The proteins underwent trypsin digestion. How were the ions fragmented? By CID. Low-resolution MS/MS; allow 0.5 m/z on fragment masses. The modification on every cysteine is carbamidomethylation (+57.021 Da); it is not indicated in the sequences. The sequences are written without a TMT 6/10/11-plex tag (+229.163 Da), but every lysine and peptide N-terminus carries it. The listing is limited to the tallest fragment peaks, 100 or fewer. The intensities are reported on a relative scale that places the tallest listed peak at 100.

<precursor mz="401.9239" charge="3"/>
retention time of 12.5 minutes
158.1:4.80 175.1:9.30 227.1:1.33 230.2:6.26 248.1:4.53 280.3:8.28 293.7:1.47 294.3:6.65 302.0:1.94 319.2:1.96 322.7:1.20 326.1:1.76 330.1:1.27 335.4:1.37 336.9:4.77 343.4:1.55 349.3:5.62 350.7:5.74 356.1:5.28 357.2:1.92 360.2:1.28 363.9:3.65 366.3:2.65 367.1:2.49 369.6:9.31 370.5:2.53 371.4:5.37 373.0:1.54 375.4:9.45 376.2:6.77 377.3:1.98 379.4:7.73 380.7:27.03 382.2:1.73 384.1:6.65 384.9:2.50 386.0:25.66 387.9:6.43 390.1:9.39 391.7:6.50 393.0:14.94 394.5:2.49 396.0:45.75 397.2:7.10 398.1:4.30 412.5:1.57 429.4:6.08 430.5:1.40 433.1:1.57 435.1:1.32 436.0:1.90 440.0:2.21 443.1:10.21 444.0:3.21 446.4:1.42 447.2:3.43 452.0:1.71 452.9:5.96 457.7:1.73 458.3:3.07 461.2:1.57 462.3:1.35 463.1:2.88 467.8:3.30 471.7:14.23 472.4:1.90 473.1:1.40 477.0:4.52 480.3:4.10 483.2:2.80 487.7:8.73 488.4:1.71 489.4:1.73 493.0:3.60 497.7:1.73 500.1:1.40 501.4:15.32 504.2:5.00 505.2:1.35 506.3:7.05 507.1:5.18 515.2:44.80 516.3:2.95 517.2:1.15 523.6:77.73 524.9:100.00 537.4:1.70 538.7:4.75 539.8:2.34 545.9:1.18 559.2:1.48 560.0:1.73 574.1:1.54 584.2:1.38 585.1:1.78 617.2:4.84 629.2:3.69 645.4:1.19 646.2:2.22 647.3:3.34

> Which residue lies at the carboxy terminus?
Arginine (R).

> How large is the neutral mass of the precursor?
Using (m/z − 1.00728) × 3, the mass is 1202.750 Da.

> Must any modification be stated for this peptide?
No modification to report.

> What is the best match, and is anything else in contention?
KLGQGSR, 98%

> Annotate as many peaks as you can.
y1	175.1
p-H2O 3+	396.0
b4 2+	443.1
y4	447.2
b5 2+	471.7
y5	504.2
y5 M+1	505.2
b6 2+	515.2
y6	617.2

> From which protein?
Rho GTPase-activating protein 20 (Arhgap20, Q6IFT4), residues 605 to 611.